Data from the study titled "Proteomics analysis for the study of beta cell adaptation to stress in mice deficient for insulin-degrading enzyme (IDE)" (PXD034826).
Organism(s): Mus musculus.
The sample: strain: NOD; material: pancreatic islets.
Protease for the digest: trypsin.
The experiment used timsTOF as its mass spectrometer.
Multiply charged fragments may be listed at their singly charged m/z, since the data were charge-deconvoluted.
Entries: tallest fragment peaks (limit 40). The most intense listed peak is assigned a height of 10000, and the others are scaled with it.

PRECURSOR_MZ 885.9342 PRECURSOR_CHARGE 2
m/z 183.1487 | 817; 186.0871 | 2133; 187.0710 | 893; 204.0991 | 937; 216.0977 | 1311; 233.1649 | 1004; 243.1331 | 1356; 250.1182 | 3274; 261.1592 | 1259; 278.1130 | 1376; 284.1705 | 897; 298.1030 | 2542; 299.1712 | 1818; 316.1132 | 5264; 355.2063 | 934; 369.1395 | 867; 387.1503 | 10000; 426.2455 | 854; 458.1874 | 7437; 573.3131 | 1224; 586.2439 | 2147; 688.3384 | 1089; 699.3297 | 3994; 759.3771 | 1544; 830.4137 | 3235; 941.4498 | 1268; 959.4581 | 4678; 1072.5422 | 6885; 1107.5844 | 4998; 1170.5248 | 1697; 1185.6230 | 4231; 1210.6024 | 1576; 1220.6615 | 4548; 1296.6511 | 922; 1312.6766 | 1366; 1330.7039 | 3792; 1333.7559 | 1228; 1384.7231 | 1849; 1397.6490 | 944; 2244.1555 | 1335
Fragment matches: 284.1705 -> y_2, 355.2063 -> y_3, 426.2455 -> y_4, 573.3131 -> y_5, 688.3384 -> y_6, 759.3771 -> y_7, 830.4137 -> y_8, 959.4581 -> y_9, 1072.5422 -> y_10, 1185.6230 -> y_11, 1384.7231 -> y_13, 187.0710 -> b_2, 316.1132 -> b_3, 387.1503 -> b_4, 458.1874 -> b_5, 586.2439 -> b_6, 699.3297 -> b_7, 941.4498 -> b_9, 1296.6511 -> y_12-NH3, 298.1030 -> b_3-H2O, 369.1395 -> b_4-H2O, 243.1331 -> internal LE
Top hit: (+42.01)-GSEAAQLLEAADFAAHK
Posterior probability: 99%
Modifications: acetylation on the N-terminus
Molecular formula: C77H119N21O27
Precursor error: -2.6 ppm
Share of listed intensity explained: 64%
Cleavages seen: 14 of 16
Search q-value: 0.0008
Organism: Mus musculus
Residues the ladder does not order: G1-S2, H16-K17